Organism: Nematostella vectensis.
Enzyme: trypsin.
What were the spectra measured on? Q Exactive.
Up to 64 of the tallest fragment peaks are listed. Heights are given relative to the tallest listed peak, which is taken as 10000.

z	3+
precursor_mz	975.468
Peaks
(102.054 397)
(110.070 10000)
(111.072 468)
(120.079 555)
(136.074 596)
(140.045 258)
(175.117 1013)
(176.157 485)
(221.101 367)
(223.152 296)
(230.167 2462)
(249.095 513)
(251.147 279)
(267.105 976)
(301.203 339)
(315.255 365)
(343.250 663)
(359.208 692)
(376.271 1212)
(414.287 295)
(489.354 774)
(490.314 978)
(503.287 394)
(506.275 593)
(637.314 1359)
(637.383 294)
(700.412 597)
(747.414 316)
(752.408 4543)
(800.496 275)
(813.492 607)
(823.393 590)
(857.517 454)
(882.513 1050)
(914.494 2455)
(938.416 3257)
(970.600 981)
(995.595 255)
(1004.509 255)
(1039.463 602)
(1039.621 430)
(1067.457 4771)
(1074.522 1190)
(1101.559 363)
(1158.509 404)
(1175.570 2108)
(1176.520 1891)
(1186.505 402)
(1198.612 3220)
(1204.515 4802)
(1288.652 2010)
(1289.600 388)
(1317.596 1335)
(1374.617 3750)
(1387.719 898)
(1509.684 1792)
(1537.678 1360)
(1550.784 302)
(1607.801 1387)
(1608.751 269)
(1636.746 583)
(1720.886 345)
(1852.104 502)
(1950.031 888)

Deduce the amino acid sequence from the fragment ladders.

The neutral mass is 2923.382 Da for the 3+ precursor at m/z 975.468.

y series, read from the C-terminus, beginning at water plus a proton (19.018):
y1 175.117: +156.099 = R
y? 503.287: +328.170 = a gap, not read here
y? 914.494: +411.207 = a gap, not read here
y? 1074.522: +160.028 = C(+57.02)
y? 1175.570: +101.048 = T
y? 1288.652: +113.082 = L/I
y? 1387.719: +99.067 = V
y? 1550.784: +163.065 = Y
y? 1607.801: +57.017 = G
y? 1720.886: +113.085 = L/I
Interval from the last y ion to the full peptide (MH+): 1203.50 = a gap, not read here

The b ions, taken from the N-terminus, build up from a proton (1.007):
b1 359.208: +358.201 = E with the terminal +229.16
b2 506.275: +147.067 = F
b3 637.314: +131.039 = M
b4 823.393: +186.079 = W
b5 938.416: +115.023 = D
b6 1067.457: +129.041 = E
b7 1204.515: +137.058 = H
b8 1317.596: +113.081 = L/I
b9 1374.617: +57.021 = G
b10 1537.678: +163.061 = Y
b11 1636.746: +99.068 = V

What the steps support is (+229.16)-EFMWDEHLGYVLTC(+57.02)[gap 411.207][gap 328.170]R; they leave the rest open. Read L as L or I.

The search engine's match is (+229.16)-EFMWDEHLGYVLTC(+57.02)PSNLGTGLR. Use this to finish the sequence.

- PSNL: calculated 411.212, observed 411.207
- GTGL: calculated 328.175, observed 328.170
Its calculated mass is 2923.420 Da, and the precursor gives 2923.382.

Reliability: 90%
Annotation:
102.054  Imm-E
110.070  Imm-H
111.072  Imm-H isotope
120.079  Imm-F
136.074  Imm-Y
175.117  y_1
223.152  HL-28 internal
230.167  intact tag
249.095  EH-18 internal
251.147  HL internal
267.105  EH internal
359.208  b_1
503.287  y_5
506.275  b_2
637.314  b_3
823.393  b_4
914.494  y_9
938.416  b_5
1039.463  a_6
1067.457  b_6
1074.522  y_10
1175.570  y_11
1176.520  a_7
1186.505  b_7-18
1204.515  b_7
1288.652  y_12
1289.600  a_8
1317.596  b_8
1374.617  b_9
1387.719  y_13
1509.684  a_10
1537.678  b_10
1550.784  y_14
1607.801  y_15
1608.751  a_11
1636.746  b_11
1720.886  y_16